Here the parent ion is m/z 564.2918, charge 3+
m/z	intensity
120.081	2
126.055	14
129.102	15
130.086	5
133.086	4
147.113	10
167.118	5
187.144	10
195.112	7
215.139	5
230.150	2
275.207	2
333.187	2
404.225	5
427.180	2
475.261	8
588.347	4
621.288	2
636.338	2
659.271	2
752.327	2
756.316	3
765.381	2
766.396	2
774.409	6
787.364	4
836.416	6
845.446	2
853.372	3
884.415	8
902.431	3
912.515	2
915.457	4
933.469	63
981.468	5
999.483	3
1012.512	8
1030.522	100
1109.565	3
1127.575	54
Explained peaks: y3 +SAR 333.187, y4 +A 404.225, y5 +A 475.261, y6 +L 588.347, y8 +GE 774.409, y9 +A 845.446, b2 +TL 215.139, a2 187.144
Putative peptide: TLIGDSSATAGELAASAR
Probability correct: 0.90
PTMs: none
Monoisotopic mass: 1689.8533 Da
Share of listed intensity explained: 11%
Bonds covered: 7 of 17
Order not shown by the fragments: T1-L2, I3-T9, G11-E12, S16-R18

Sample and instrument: Protease: trypsin. Charge deconvolution was applied to those fragments whose charge was readable.